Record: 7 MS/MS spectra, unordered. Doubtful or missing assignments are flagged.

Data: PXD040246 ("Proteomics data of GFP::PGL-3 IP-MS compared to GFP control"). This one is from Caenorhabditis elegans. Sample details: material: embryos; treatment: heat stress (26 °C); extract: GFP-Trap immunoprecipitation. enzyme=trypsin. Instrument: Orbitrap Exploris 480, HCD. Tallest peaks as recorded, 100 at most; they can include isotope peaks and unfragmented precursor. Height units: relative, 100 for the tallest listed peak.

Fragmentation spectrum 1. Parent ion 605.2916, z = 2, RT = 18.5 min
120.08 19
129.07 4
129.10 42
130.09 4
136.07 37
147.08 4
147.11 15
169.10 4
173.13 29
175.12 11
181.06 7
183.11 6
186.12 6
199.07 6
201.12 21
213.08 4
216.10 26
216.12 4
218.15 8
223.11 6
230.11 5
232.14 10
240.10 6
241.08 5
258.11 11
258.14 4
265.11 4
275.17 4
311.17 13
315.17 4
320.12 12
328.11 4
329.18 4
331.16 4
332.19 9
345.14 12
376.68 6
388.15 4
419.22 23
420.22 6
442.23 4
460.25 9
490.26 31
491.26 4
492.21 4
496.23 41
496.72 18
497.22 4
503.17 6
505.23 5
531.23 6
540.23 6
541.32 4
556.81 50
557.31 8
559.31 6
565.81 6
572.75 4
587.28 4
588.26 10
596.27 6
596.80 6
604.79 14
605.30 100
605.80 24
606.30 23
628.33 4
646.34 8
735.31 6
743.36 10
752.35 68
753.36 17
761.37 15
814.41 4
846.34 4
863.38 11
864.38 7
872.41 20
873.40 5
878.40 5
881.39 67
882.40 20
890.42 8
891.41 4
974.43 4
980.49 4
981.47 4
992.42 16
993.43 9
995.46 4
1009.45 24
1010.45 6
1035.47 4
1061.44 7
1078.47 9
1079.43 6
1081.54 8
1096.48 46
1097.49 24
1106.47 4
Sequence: ISQEFDASNAK 99%
Labelled peaks:
F immonium	120.08
y1-H2O	129.10
y1-NH3	130.09
y1	147.11
a2	173.13
b2-H2O	183.11
b2	201.12
internal-SQ	216.10
y2	218.15
internal-QE-CO	230.11
internal-QE-H2O	240.10
internal-QE	258.11
b3-H2O	311.17
b3	329.18
y3	332.19
internal-SQE	345.14
y7++	376.68
y4	419.22
y5	490.26
y5 iso1	491.26
internal-SQEF	492.21
y9-H2O++	496.23
y9-H2O++ iso1	496.72
y9-H2O++ iso2	497.22
y9++	505.23
y10-NH3++	540.23
b5-H2O	587.28
b5-NH3	588.26
y7	752.35
y7 iso1	753.36
y8-H2O	863.38
y8-H2O iso1	864.38
y8	881.39
y8 iso1	882.40
b9	992.42
b9 iso1	993.43
y9	1009.45
y9 iso1	1010.45
y10-H2O	1078.47
y10	1096.48
y10 iso1	1097.49

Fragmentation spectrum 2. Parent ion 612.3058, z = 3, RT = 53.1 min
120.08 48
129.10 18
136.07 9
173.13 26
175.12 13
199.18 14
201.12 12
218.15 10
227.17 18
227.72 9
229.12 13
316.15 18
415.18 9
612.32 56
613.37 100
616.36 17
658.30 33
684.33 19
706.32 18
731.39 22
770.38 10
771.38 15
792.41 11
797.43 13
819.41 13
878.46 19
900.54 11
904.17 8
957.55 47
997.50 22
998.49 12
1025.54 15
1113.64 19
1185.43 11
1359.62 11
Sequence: KADDDILDAFDAEVVAK 90%
Labelled peaks:
F immonium	120.08
y1-H2O	129.10
y2-NH3	201.12
y2	218.15
internal-DAEV	415.18
y6	616.36
b6	658.30
y7	731.39
b7	771.38
y8	878.46

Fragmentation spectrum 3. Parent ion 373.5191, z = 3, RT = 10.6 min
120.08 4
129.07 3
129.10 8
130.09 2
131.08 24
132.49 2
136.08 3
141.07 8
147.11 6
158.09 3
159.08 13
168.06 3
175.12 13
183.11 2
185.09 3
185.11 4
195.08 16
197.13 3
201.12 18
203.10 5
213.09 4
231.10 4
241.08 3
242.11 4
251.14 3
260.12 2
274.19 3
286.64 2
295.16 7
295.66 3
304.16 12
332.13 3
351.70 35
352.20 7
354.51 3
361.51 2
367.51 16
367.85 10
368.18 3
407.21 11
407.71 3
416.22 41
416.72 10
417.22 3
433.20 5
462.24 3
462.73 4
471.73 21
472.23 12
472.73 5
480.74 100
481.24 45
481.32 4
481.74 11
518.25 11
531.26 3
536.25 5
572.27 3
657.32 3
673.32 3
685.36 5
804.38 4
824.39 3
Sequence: GTEEIREER 99%
Labelled peaks:
a2	131.08
b2-H2O	141.07
y1-NH3	158.09
b2	159.08
y1	175.12
internal-TE-CO	203.10
internal-TE-H2O	213.09
internal-TE	231.10
a3	260.12
y4-NH3++	286.64
y4++	295.16
y4++ iso1	295.66
y2	304.16
y5++	351.70
y5++ iso1	352.20
y8+++	354.51
p-H2O+++	367.51
p-H2O+++ iso1	367.85
p-H2O+++ iso2	368.18
y6-H2O++	407.21
y6-H2O++ iso1	407.71
y6++	416.22
y6++ iso1	416.72
y6++ iso2	417.22
y3	433.20
y7-H2O++	471.73
y7-H2O++ iso1	472.23
y7-H2O++ iso2	472.73
y7++	480.74
y7++ iso1	481.24
y7++ iso2	481.74
y8++	531.26
y4-NH3	572.27
y5-NH3	685.36

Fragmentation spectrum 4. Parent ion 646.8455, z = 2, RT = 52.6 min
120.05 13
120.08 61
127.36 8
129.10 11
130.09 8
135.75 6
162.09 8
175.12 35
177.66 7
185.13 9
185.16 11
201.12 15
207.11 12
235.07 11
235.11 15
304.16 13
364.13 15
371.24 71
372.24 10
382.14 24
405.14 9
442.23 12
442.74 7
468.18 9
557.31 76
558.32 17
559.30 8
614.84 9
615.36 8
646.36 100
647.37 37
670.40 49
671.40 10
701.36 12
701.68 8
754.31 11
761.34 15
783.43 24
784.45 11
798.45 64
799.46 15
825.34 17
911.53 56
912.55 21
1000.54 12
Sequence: FSM[Oxidation]LQIWPVR 99%
Labelled peaks:
F immonium	120.08
y1	175.12
a2	207.11
internal-SM[Oxidation]	235.07
b2	235.11
b3-H2O	364.13
y3	371.24
y3 iso1	372.24
b3	382.14
y4	557.31
y4 iso1	558.32
p-CH4SO++	614.84
y5	670.40
y5 iso1	671.40
y6	798.45
y6 iso1	799.46
y7	911.53

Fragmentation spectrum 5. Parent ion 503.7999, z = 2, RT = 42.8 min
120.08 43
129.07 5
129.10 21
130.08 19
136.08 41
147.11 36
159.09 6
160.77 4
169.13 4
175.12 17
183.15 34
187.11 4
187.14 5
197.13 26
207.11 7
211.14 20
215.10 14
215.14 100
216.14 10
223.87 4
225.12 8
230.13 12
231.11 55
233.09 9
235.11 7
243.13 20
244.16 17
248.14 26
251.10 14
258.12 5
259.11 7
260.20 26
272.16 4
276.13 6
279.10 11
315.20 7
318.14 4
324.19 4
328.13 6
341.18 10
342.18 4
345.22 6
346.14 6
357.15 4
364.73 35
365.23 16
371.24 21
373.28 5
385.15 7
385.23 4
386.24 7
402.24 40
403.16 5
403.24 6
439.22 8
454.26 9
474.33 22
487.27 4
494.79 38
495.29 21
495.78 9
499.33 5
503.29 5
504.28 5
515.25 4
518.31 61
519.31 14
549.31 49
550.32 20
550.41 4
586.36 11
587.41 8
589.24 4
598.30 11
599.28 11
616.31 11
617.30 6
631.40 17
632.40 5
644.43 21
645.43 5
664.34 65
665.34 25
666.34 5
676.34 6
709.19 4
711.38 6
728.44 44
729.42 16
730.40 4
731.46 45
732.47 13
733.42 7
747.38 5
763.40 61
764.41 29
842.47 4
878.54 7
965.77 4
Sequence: QFSGLTIIK 99%
Labelled peaks:
F immonium	120.08
y1-H2O	129.10
y1-NH3	130.08
y1	147.11
a2	248.14
b2-H2O	258.12
b2-NH3	259.11
y2	260.20
b2	276.13
b3-NH3	346.14
y3	373.28
b4-NH3	403.16
y4	474.33
p-H2O++	494.79
p-H2O++ iso1	495.29
b5-H2O	515.25
y5	587.41
b6-H2O	616.31
y6	644.43
y6 iso1	645.43
y7	731.46
y7 iso1	732.47
b8-H2O	842.47
y8	878.54

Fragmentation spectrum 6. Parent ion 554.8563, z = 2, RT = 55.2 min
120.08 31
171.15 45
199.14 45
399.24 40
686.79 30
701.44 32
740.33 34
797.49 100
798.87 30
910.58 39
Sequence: VVLPELAVLR 60%
Labelled peaks:
a2	171.15
b2	199.14
y7++	399.24
y7	797.49
y8	910.58

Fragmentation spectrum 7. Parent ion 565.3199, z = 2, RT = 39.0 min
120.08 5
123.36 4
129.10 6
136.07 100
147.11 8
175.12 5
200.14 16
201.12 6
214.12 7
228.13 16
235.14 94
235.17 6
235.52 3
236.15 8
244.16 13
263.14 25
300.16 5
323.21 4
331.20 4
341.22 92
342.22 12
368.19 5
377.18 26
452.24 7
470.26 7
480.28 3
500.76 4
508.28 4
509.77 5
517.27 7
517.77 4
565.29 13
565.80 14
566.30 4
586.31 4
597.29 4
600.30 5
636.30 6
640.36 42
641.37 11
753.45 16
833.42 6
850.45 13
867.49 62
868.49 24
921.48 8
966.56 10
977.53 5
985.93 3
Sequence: YVNLGIEPPK 90%
Labelled peaks:
y1-H2O	129.10
Y immonium	136.07
y1	147.11
internal-NL-CO	200.14
internal-VN	214.12
internal-NL	228.13
a2	235.14
a2 iso1	236.15
y2	244.16
b2	263.14
internal-GIE	300.16
y3-H2O	323.21
y3	341.22
y3 iso1	342.22
b3	377.18
y4-H2O	452.24
y4	470.26
y6	640.36
y6 iso1	641.37
y7	753.45
y8	867.49
y8 iso1	868.49
y9	966.56